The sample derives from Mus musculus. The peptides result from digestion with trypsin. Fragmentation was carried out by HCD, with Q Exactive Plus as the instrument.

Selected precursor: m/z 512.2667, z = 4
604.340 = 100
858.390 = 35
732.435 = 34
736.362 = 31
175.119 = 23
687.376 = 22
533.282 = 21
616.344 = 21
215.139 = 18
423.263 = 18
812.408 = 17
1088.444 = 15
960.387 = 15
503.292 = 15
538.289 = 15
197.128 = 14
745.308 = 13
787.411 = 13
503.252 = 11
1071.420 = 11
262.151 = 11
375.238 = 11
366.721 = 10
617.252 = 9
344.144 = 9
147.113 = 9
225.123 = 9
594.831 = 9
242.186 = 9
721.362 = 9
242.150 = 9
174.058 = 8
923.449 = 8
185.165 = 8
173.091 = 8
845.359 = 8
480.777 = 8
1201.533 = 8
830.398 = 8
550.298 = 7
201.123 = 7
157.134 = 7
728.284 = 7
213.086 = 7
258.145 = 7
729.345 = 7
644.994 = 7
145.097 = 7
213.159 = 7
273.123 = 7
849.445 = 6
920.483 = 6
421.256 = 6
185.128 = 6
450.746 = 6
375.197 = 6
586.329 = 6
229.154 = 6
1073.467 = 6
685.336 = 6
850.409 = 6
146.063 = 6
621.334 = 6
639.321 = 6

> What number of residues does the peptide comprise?
Peptide length = 17 residues.

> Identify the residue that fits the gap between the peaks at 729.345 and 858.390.
Peak-to-peak difference 129.045; matches glutamate (E), residue mass 129.043.

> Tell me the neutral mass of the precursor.
First m/z − 1.00728, then × 4: 2045.038 Da.

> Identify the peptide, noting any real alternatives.
LQDRDTEIDDLKTQLSR
Chance of being right: 0.99

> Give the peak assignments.
y1: 175.119
LS internal: 201.123
b2-NH3: 225.123
b2: 242.150
LK internal: 242.186
y2: 262.151
IDD internal: 344.144
y6(2+): 366.721
y3: 375.238
y7(2+): 423.263
y8(2+): 480.777
y4: 503.292
y9(2+): 538.289
y5-H2O: 586.329
y10(2+): 594.831
y5: 604.340
y16(3+): 644.994
b6: 729.345
y6: 732.435
a7: 830.398
b7: 858.390
b10: 1201.533

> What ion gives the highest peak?
mz=604.340; ion=y5; description=the last 5 residues (TQLSR), charge 1+

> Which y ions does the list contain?
y1, y2, y3, y4, y5, y6, y7, y8, y9, y10 and y16.

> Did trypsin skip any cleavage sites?
2, on the C-terminal side of R4 and K12.

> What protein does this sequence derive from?
Syntaphilin (Snph, Q80U23), residues 100 to 116.